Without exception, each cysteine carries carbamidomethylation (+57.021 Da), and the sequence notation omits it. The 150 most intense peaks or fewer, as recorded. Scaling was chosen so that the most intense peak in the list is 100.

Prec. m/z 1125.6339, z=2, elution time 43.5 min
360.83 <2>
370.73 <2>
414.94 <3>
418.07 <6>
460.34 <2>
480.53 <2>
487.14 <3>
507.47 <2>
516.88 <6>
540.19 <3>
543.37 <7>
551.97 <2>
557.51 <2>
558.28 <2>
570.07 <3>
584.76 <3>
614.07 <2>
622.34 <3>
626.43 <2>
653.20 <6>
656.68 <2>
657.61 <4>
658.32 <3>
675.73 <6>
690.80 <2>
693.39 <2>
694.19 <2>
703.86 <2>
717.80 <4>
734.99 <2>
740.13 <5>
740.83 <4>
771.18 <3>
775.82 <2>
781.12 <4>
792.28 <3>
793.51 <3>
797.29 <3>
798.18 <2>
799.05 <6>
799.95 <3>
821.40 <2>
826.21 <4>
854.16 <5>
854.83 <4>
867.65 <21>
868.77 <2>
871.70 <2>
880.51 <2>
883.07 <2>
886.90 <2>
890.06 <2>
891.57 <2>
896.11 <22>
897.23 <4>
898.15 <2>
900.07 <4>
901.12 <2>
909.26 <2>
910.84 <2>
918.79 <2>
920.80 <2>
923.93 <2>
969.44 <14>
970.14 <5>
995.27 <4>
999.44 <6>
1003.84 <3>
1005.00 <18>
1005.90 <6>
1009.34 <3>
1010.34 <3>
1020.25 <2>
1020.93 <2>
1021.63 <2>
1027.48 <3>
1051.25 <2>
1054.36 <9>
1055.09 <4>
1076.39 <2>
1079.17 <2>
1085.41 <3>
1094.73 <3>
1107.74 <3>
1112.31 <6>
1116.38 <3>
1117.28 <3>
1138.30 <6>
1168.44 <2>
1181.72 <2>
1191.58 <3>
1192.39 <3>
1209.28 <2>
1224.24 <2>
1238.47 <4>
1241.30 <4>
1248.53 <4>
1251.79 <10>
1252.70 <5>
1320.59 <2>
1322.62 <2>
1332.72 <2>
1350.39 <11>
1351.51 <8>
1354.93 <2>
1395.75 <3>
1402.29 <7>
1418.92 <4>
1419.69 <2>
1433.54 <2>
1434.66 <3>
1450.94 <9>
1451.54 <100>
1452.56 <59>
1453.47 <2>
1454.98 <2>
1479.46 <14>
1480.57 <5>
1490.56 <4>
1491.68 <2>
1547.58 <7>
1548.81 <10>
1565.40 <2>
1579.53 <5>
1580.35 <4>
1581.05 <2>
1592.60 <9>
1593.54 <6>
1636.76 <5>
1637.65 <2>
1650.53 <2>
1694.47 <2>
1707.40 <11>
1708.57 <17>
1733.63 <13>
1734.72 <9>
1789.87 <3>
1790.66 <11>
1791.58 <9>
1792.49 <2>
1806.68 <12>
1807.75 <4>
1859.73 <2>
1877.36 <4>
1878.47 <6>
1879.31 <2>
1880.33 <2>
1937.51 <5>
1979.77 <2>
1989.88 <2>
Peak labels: 516.88 b6, 781.12 b9-H2O, 799.05 b9, 799.95 b9 iso1, 867.65 y16++, 896.11 b10, 897.23 b10 iso1, 900.07 y8, 901.12 y8 iso1, 969.44 y18++, 1005.00 y19++, 1009.34 b11, 1054.36 y20++, 1112.31 y10, 1138.30 b12, 1241.30 y11, 1350.39 b14, 1351.51 b14 iso1, 1451.54 y13, 1452.56 y13 iso1, 1479.46 b15, 1480.57 b15 iso1, 1579.53 y14, 1580.35 y14 iso1, 1592.60 b16, 1593.54 b16 iso1, 1636.76 y15, 1637.65 y15 iso1, 1733.63 y16, 1734.72 y16 iso1, 1790.66 y17, 1791.58 y17 iso1, 1806.68 b18, 1807.75 b18 iso1, 1859.73 b19-H2O
Assignment: AAVAFGPGKPLEIVEIDVAEPK
How sure: very high
Other contenders: n/a
Modifications: none | Chemical formula: C104H168N24O31 | Intensity explained: 53% | Backbone bonds with an ion: 15 of 21 | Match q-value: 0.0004 | From protein: S-(hydroxymethyl)glutathione dehydrogenase (C8U37_10426, A0A2T5INK7) | Location: 5-26 | Protein's organism: Trichococcus patagoniensis

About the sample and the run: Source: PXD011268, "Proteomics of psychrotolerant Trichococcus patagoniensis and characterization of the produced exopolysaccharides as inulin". Biological source: Trichococcus patagoniensis. The sample: strain: DSM 18806T; material: cells; treatment: growth at 30 °C; extract: French press lysate, in-gel tryptic digest; fraction: gel slice c. Digestion of the proteins employed trypsin. MS/MS on LTQ Orbitrap, fragmentation by CID. Fragments were measured at unit resolution, so match them within 0.5 m/z.